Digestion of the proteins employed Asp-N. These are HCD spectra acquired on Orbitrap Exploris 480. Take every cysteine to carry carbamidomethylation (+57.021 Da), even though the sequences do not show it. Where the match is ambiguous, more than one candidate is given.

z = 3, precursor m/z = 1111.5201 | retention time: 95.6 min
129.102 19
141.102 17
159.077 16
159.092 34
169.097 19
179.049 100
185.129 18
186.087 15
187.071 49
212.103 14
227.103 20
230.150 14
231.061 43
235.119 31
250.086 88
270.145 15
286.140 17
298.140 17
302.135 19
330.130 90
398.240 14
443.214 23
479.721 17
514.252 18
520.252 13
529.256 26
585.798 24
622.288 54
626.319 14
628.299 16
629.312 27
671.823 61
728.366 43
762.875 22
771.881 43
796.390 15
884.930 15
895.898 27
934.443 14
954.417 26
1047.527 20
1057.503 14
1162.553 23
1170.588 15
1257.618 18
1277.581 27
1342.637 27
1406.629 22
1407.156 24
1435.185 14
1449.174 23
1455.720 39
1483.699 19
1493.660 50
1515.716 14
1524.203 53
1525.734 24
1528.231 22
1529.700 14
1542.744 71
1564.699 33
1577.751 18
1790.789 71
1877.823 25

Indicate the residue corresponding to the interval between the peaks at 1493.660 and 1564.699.
Observed 71.039, residue mass 71.037, matched to alanine (A).

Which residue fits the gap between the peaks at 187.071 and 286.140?
The two peaks differ by 99.069; this matches valine (V), residue mass 99.068.

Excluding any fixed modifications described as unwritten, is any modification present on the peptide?
No, none to report.

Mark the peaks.
179.049 (y1 +C); 250.086 (y2 +A); 934.443 (y8); 1047.527 (y9 +L); 1162.553 (y10 +D); 1277.581 (y11 +D); 1406.629 (y12 +E); 1493.660 (y13 +S); 1564.699 (y14 +A); 1790.789 (y16 +PE); 895.898 (y16++); 1877.823 (y17 +S); 1407.156 (y24++); 1524.203 (y26++ +PH); 187.071 (b2 +DA); 286.140 (b3 +V); 520.252 (b5 +PH); 622.288 (b10++); 1342.637 (b11 +V); 671.823 (b11++); 1455.720 (b12 +L); 728.366 (b12++); 1542.744 (b13 +S); 771.881 (b13++); 884.930 (b15++ +PE); 1449.174 (b25++); 1577.751 (b28++ +SVA); 1525.734 (b13-NH3); 762.875 (b13-H2O++); 1483.699 (b26-H2O++); 159.077 (a2); 227.103 (int PE); 231.061 (int DD); 235.119 (int PH); 298.140 (int PEA); 302.135 (int DSV)

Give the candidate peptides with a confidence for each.
  DAVPHPRFYCVLSPEASEDDLNRLDSVAC, 99%

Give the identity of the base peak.
The peak at m/z 179.049 comes from y1, that is, the last residue (C), charge 1+.

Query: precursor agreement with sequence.
Theoretical m/z 1111.5152; mass error +4.4 ppm.